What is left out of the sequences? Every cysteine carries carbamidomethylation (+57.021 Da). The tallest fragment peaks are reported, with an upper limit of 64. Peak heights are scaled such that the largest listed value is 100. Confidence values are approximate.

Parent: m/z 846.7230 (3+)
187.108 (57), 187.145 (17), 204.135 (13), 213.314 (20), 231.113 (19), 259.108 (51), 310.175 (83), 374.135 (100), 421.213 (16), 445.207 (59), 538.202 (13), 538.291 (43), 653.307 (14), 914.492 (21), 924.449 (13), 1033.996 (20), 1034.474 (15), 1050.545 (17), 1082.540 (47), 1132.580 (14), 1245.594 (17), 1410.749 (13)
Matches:
* (pyro)-QFDVPEDDRAHYSAGTIDVEYK 90%
Mods: cyclisation to pyroglutamate on the N-terminus | Calculated mass: 2537.1347 Da | Error: +4.9 ppm | Backbone bonds with an ion: 7 of 21 | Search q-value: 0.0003 | Precursor neutral mass: 2537.147 Da | Order taken from the database: Q1-F2, V4-H11, S13-I17, V19-E20, Y21-K22
Matched peaks:
187.108 57 none
187.145 17 none
204.135 13 none
213.314 20 none
231.113 19 a2
259.108 51 b2
310.175 83 y2
374.135 100 b3
421.213 16 y3-H2O
445.207 59 none
538.202 13 none
538.291 43 y4
653.307 14 y5
914.492 21 none
924.449 13 none
1033.996 20 none
1034.474 15 none
1050.545 17 none
1082.540 47 y10
1132.580 14 none
1245.594 17 y11
1410.749 13 none

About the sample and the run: Sample from Microbacterium sp. Digest: trypsin. Instrument for these spectra: Q Exactive HF.